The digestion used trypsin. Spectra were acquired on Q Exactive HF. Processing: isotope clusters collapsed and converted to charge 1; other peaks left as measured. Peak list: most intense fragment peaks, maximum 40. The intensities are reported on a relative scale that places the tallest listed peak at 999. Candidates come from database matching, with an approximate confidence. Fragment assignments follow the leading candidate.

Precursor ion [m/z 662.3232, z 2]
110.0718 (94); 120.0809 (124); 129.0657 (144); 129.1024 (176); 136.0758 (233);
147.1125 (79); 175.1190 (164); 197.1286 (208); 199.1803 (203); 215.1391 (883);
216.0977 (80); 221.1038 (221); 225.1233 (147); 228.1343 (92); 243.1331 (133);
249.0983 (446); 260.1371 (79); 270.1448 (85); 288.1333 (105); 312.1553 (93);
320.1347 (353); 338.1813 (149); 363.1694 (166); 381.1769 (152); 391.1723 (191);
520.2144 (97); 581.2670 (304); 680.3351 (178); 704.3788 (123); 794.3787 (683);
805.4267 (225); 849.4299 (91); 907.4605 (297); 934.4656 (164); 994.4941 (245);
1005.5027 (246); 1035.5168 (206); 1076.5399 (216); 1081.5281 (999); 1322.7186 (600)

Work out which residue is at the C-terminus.
Arginine, i.e. R.

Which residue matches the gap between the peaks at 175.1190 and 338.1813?
The step is 163.0623; tyrosine (Y) has residue mass 163.0633 and matches it.

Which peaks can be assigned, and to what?
m/z 175.1190: y1
m/z 338.1813: y2
m/z 581.2670: y4
m/z 680.3351: y5
m/z 794.3787: y6
m/z 907.4605: y7
m/z 994.4941: y8
m/z 1081.5281: y9
m/z 243.1331: b2
m/z 225.1233: b2-H2O
m/z 312.1553: b3-H2O
m/z 215.1391: a2
m/z 228.1343: int. LN
m/z 136.0758: immonium Y

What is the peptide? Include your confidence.
EISSLNVNEYR
How sure: 0.90

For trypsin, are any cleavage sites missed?
Count: 0.

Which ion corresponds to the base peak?
The ion observed at m/z 1081.5281 is y9. It represents the last 9 residues (SSLNVNEYR), charge 1+.

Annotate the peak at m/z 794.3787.
m/z 794.3787 is due to y6, that is, the last 6 residues (NVNEYR), charge 1+.